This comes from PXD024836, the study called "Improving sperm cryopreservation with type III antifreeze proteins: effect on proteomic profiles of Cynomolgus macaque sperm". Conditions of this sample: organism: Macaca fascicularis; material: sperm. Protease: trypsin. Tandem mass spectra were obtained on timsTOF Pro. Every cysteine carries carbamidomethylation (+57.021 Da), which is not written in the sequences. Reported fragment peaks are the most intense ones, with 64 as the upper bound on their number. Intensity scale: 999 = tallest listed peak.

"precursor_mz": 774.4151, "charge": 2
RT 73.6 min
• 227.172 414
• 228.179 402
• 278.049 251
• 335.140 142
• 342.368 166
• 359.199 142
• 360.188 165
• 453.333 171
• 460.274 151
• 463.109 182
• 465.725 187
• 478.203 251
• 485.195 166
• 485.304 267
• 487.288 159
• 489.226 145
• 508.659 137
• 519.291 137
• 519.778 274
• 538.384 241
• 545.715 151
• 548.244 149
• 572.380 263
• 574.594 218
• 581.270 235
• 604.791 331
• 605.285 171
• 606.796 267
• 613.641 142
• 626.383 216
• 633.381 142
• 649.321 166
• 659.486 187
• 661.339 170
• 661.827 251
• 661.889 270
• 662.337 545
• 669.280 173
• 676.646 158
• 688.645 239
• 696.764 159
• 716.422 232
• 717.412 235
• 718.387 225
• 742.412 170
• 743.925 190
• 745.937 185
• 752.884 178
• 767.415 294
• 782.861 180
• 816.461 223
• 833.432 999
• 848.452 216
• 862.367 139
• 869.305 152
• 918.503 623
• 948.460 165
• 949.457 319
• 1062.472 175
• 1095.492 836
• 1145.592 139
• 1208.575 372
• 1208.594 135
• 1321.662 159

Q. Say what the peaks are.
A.
227.17  b2
360.19  y6-NH3++
453.33  b4
460.27  y4
465.73  y8-H2O++
487.29  int IILM(ox)
548.24  y9++
604.79  y10++
661.34  y11++
833.43  y7
948.46  y8
1095.49  y9
1208.59  y10
1321.66  y11

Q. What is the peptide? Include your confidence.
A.
#1 LIILM(ox)DPFEEALK (0.99)

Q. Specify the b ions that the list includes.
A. b2 and b4.

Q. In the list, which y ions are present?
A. y4, y7, y8, y9, y10 and y11.

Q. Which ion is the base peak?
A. The ion y7 gives the peak at m/z 833.432; it corresponds to the last 7 residues (PFEEALK), charge 1+.